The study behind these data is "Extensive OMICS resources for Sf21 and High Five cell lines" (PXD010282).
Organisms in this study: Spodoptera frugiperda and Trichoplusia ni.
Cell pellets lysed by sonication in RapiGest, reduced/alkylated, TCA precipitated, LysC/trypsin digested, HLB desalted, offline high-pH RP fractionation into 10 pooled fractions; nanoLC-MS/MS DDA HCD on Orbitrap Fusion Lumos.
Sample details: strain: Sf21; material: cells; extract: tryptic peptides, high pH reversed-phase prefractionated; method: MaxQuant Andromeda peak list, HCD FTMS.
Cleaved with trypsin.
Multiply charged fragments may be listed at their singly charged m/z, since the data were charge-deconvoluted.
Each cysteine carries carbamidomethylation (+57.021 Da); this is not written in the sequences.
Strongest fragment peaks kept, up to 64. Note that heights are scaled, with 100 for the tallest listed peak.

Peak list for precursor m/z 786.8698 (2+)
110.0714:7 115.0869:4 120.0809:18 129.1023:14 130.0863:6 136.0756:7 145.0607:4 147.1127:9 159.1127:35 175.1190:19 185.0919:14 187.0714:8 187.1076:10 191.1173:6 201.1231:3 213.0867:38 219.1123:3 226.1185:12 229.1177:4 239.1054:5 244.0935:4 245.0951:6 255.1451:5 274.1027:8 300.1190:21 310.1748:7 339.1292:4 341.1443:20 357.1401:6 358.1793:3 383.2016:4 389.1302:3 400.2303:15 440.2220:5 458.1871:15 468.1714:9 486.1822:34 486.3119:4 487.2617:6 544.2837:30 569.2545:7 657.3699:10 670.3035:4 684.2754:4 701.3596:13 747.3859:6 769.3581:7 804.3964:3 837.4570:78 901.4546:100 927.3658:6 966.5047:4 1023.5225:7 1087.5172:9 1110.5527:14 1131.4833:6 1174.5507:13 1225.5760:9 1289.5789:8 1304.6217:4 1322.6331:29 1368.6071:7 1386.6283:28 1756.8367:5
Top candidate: SVPDSGEPM[+15.9949]IGSPQR (very high)
PTMs: oxidation on M9; Calculated monoisotopic mass: 1571.7250 Da; Error: +0.0 ppm; Matched intensity: 62%; Backbone bonds with an ion: 11 of 14; Precursor neutral mass: 1571.725 Da
Annotated peaks: 175.12: y1, 400.23: y3, 487.26: y4, 544.28: y5, 657.37: y6, 804.40: y7, 901.45: y8, 1087.52: y10, 1174.55: y11, 1289.58: y12, 1386.63: y13, 187.11: b2, 383.20: y3-NH3, 837.46: y8-CH4SO, 966.50: y9-CH4SO, 1023.52: y10-CH4SO, 1110.55: y11-CH4SO, 1225.58: y12-CH4SO, 1322.63: y13-CH4SO, 159.11: a2, 274.10: internal SGE, 300.12: internal PDS, 357.14: internal PDSG, 358.18: internal PM[+15.9949]I, 389.13: internal DSGE, 486.18: internal PDSGE